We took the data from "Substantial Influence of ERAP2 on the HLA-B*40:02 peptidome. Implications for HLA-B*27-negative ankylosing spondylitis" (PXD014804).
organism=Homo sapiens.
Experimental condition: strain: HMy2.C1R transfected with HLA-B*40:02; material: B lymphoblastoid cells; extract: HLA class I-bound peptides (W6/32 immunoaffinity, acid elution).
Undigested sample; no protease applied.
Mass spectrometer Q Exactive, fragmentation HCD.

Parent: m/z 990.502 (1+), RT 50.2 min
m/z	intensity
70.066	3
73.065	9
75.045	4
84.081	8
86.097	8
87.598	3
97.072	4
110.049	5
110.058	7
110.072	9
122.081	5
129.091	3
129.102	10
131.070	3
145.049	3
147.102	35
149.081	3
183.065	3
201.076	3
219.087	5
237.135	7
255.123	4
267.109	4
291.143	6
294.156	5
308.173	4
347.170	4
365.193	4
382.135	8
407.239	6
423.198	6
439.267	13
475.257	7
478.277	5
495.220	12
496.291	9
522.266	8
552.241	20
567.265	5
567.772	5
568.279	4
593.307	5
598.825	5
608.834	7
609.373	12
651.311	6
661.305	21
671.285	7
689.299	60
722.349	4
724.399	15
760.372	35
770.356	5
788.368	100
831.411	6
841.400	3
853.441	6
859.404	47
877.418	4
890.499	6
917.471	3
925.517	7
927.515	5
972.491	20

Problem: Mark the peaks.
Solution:
86.10  imm L/I
110.07  imm H
237.14  int HV
267.11  b2
294.16  int GHV
308.17  int LGH
365.19  int GHVA
382.14  b3
407.24  int LGHV
423.20  int DLGH
439.27  y4
495.22  b4
496.29  y5
552.24  b5
609.37  y6
661.31  a6
671.29  b6-H2O
689.30  b6
724.40  y7
760.37  a7
770.36  b7-H2O
788.37  b7
831.41  a8
841.40  b8-H2O
853.44  y8
859.40  b8
972.49  prec-H2O

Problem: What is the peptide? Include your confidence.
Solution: HEDLGHVAL 0.99

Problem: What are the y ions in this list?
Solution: y4, y5, y6, y7 and y8.

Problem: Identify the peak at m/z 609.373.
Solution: At m/z 609.373 the ion is y6, which denotes the last 6 residues (LGHVAL), charge 1+.

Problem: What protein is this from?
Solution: Putative HERC2-like protein 3 (HERC2P3, Q9BVR0), residues 174 to 182 (other genes whose proteins hold it: 1).

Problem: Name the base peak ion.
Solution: Ion: b7. m/z: 788.368. Corresponds to the first 7 residues (HEDLGHV), charge 1+.